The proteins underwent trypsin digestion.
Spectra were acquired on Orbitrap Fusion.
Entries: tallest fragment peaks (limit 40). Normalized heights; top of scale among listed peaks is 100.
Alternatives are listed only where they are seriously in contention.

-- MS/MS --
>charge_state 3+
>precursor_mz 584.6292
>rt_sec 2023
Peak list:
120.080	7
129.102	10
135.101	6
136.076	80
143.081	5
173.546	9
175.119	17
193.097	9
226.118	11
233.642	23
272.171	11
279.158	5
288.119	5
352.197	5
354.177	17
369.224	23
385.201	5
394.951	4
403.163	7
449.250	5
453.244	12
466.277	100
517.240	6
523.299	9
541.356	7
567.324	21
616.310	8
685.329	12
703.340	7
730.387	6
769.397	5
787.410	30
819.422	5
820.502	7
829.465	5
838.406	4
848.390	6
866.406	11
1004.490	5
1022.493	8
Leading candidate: YPQQVSYVGYTPPPR
How sure: 99%
Modified residues: none
Elemental formula: C82H118N20O23
Calculated mass: 1750.8679 Da
Cleavages seen: 11 of 14
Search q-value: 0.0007
Observed mass: 1750.866 Da
Order not shown by the fragments: Y1-Q4
Peak assignments: 136.076 -> Y immonium, 175.119 -> y1, 226.118 -> int. PQ, 233.642 -> y4^2, 272.171 -> y2, 352.197 -> y3-17, 354.177 -> int. PQQ, 369.224 -> y3, 385.201 -> y7-18^2, 449.250 -> y4-17, 453.244 -> int. PQQV, 466.277 -> y4, 517.240 -> b4, 567.324 -> y5, 616.310 -> b5, 685.329 -> b6-18, 703.340 -> b6, 730.387 -> y6, 769.397 -> y7-18, 787.410 -> y7, 838.406 -> a7, 848.390 -> b7-18, 866.406 -> b7, 1004.490 -> b9-18, 1022.493 -> b9